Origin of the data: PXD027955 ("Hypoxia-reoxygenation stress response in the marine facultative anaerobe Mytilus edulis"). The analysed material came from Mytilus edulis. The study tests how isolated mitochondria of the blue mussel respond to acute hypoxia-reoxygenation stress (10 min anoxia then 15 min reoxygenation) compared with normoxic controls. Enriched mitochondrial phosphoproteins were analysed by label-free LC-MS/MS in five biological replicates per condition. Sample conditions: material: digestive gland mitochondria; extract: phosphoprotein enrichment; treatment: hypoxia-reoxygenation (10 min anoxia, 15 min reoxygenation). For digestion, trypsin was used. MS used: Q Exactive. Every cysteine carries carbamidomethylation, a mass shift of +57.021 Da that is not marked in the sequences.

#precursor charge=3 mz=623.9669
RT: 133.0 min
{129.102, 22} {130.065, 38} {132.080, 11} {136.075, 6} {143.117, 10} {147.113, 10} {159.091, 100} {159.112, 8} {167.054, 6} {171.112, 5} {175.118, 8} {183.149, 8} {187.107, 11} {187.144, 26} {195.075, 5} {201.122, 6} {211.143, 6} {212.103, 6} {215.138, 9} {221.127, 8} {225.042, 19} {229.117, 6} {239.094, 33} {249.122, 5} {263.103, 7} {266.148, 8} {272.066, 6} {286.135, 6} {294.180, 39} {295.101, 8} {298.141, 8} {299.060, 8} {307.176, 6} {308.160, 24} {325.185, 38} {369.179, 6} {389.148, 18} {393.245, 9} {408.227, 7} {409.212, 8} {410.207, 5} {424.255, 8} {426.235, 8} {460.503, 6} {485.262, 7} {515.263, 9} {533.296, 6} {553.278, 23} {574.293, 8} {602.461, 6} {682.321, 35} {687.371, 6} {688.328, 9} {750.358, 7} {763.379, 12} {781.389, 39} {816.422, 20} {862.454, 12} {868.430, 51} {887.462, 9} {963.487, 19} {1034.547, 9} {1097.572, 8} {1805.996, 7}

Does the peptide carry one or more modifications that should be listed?
No modifications to list.

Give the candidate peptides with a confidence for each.
- NPITFDQWSVECVFK (0.99)

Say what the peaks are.
| m/z | ion |
|---|---|
| 159.091 | imm(W) |
| 868.430 | y(7) |
| 781.389 | y(6) |
| 294.180 | y(2) |
| 325.185 | b(3) |
| 682.321 | y(5) |
| 187.144 | int(IT-CO) |
| 308.160 | b(3)-NH3 |
| 553.278 | y(4) |
| 129.102 | y(1)-H2O |
| 389.148 | int(VEC) |
| 763.379 | y(6)-H2O |
| 187.107 | int(SV) |
| 147.113 | y(1) |
| 393.245 | y(3) |
| 215.138 | int(IT) |
| 688.328 | b(6) |
| 426.235 | b(4) |
| 159.112 | int(SV-CO) |
| 409.212 | b(4)-NH3 |
| 221.127 | int(TF-CO) |
| 183.149 | int(PI-CO) |
| 263.103 | int(FD) |
| 408.227 | b(4)-H2O |
| 201.122 | int(VE-CO) |
| 212.103 | b(2) |
| 307.176 | b(3)-H2O |
| 229.117 | int(VE) |
| 211.143 | int(PI) |
| 249.122 | int(TF) |
| 195.075 | b(2)-NH3 |

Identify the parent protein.
LMAN1 (MEDL_21313, A0A8S3REJ3), residues 420 to 434 (not unique: other genes encoding it, 1).

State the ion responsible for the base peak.
The signal at m/z 159.091 is annotated imm(W): the immonium ion of tryptophan.

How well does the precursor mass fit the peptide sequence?
Referenced to the computed m/z of 623.9662, the error is +1.1 ppm.

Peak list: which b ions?
b2, b3, b4 and b6.